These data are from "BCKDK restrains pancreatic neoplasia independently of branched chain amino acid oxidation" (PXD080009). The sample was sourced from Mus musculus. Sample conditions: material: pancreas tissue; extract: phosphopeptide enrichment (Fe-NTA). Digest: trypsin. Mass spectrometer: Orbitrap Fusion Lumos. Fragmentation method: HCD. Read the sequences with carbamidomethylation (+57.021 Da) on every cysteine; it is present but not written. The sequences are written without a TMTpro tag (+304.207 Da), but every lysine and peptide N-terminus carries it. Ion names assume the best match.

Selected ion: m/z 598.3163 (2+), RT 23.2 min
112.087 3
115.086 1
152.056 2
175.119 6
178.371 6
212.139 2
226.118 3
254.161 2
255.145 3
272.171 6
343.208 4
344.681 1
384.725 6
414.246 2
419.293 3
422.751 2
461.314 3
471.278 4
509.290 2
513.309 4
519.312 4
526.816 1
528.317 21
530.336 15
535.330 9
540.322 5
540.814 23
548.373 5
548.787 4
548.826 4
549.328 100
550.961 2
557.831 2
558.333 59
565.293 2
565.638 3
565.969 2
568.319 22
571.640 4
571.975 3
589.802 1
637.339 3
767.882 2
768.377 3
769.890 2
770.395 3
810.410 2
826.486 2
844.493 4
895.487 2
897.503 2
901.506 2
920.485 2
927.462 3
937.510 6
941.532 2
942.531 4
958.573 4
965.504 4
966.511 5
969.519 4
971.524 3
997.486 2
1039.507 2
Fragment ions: 175.119 is y1 +R, 272.171 is y2 +P, 343.208 is y3 +A, 414.246 is y4 +A, 568.319 is y6 +PG, 461.314 is b1 +R, 254.161 is y2-H2O, 255.145 is y2-NH3, 637.339 is y7-H3PO4, 530.336 is b2-H3PO4, 826.486 is b6-H3PO4, 549.328 is p-H3PO4(2+), 589.802 is p-NH3(2+), 226.118 is int(PGA), 112.087 is Imm-R-NH3
Sequence: RS(+79.97)PGAAPR
Reliability: 99%
PTMs: phosphorylation on S2
Molecular formula: C41[13C]7H84N15[15N]2O16P
Precursor mass error: -1.2 ppm
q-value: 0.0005
Source protein: Intron Large complex component GCFC2 (Gcfc2, Q8BKT3)
Protein positions: 65-72
Taxon: Mus musculus
Observed mass: 1194.618 Da